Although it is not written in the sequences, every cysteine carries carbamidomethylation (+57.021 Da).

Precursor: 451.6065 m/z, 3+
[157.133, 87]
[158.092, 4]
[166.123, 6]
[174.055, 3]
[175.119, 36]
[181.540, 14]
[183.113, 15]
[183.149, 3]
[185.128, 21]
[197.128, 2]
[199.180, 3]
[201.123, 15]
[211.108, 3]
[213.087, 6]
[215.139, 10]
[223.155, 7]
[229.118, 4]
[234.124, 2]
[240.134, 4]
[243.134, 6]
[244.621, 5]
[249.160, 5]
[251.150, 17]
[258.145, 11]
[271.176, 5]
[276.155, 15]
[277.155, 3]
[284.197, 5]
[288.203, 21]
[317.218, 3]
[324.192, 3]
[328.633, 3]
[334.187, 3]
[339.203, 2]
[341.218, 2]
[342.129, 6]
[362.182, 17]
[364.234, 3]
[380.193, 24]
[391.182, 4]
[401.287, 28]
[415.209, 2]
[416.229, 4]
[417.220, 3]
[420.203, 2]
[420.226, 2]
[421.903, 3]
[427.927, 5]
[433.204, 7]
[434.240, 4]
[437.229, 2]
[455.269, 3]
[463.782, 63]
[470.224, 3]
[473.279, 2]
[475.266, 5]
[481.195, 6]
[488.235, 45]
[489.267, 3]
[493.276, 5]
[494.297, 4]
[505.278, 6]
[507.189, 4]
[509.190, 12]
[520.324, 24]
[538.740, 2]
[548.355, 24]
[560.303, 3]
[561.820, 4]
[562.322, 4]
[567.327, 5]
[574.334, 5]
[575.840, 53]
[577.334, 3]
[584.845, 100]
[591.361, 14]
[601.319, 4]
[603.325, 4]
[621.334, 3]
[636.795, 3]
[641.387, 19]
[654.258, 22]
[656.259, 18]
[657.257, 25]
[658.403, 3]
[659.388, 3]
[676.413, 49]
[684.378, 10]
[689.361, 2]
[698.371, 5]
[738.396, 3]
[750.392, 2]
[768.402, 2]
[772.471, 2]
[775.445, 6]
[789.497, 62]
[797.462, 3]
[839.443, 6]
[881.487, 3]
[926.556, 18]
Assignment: AIELHLQFLIR - 99%
Modifications: none
Calculated monoisotopic mass: 1351.7976 Da
Mass error: +0.0 ppm
Explained intensity: 62%
Bond coverage: 10 of 10
Source protein: 26S proteasome non-ATPase regulatory subunit 1 (PSMD1, Q99460)
Position in protein: 334-344
Taxon: Homo sapiens
Termini: one end was not made by the enzyme
Interpreted peaks: a2 at 157.133, y1-NH3 at 158.092, y1 at 175.119, b2 at 185.128, internal IE-CO at 215.139, internal LH-CO at 223.155, internal IE at 243.134, internal LH at 251.150, y2-NH3 at 271.176, y2 at 288.203, b6^2 at 339.203, internal ELH-H2O at 362.182, internal LHL at 364.234, internal ELH at 380.193, y3 at 401.287, y10^3 at 427.927, y7-NH3^2 at 455.269, y7^2 at 463.782, internal IELH at 493.276, y8^2 at 520.324, y4 at 548.355, y9-H2O^2 at 575.840, y9^2 at 584.845, y10^2 at 641.387, b6-H2O at 659.388, y5 at 676.413, y6-NH3 at 772.471, y6 at 789.497, y7 at 926.556

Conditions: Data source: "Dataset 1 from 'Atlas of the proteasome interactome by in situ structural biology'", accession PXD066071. Sampled organism(s): Homo sapiens. Digested with trypsin. Instrument of acquisition: Orbitrap Eclipse.